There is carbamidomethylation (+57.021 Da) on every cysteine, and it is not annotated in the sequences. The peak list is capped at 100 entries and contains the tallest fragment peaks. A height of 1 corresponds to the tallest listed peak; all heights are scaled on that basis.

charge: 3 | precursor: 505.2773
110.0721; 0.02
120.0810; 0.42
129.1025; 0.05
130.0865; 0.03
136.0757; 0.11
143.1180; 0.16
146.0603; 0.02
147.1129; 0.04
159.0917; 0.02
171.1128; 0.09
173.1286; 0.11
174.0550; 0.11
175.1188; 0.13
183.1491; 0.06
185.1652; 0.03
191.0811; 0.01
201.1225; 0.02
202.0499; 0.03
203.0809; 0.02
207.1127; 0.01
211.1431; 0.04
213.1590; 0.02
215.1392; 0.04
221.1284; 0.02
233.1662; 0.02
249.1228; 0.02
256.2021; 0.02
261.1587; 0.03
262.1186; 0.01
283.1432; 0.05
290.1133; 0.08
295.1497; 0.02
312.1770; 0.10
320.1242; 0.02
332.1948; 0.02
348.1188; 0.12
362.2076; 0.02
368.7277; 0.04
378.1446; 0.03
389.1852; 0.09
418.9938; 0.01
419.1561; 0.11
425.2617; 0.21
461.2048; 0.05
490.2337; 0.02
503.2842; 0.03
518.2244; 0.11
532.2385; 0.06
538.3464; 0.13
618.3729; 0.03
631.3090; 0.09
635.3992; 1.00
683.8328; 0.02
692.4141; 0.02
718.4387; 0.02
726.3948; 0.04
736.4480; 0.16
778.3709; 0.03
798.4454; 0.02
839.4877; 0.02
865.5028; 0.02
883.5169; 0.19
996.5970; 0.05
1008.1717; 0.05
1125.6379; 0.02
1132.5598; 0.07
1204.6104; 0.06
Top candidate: VAW(+31.99)EIFTPLLHR - 0.90
Calculated mass: 1512.8089 Da; Mass error: +0.8 ppm; Explained intensity: 77%; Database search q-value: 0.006
Peak labels: 175.12 y1, 312.18 y2, 425.26 y3, 538.35 y4, 635.40 y5, 736.45 y6, 368.73 y6 2+, 883.52 y7, 996.60 y8, 1125.64 y9, 171.11 b2, 389.19 b3, 518.22 b4, 631.31 b5, 778.37 b6, 295.15 y2-NH3, 618.37 y5-NH3, 718.44 y6-H2O, 865.50 y7-H2O, 143.12 a2, 183.15 int PL-CO, 211.14 int PL, 221.13 int FT-CO, 233.17 int IF-CO, 249.12 int FT, 261.16 int IF, 262.12 int AW(+31.99)-CO, 290.11 int AW(+31.99), 320.12 int W(+31.99)E-CO, 348.12 int W(+31.99)E, 362.21 int IFT, 419.16 int AW(+31.99)E, 461.20 int W(+31.99)EI, 532.24 int AW(+31.99)EI, 110.07 imm H, 120.08 imm F, 159.09 imm W

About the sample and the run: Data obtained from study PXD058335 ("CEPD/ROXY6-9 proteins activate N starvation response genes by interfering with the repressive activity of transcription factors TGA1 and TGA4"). Material from Arabidopsis thaliana was analysed. Conditions of this sample: strain: Col-0; material: root; treatment: biotin 150 µM, 1 h; extract: streptavidin pull-down of biotinylated proteins. Digestion of the proteins employed trypsin. Source instrument: Q Exactive HF. These are deconvoluted peaks, so an ion of higher charge, the precursor included, can appear at its 1+ m/z.